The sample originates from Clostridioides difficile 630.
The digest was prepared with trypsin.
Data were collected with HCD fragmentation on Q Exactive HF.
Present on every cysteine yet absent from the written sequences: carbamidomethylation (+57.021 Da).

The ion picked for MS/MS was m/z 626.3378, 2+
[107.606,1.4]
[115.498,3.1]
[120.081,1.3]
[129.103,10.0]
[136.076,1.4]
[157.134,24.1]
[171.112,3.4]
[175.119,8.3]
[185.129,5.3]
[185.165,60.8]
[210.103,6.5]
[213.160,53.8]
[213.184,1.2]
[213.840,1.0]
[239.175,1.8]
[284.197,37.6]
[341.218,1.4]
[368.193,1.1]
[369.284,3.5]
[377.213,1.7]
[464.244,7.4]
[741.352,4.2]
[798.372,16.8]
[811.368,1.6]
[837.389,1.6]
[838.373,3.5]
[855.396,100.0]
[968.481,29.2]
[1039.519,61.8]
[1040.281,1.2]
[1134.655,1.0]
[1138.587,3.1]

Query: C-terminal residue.
Arginine, R.

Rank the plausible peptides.
* LVAIGGNYSTTR, probability 99%

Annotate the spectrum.
136.076 imm(Y)
157.134 int. AI-CO
171.112 int. VA
175.119 y1
185.129 int. AI
185.165 a2
213.160 b2
284.197 b3
341.218 int. VAIG
377.213 y3
464.244 y4
741.352 y6
798.372 y7
837.389 y8-H2O
838.373 y8-NH3
855.396 y8
968.481 y9
1039.519 y10
1138.587 y11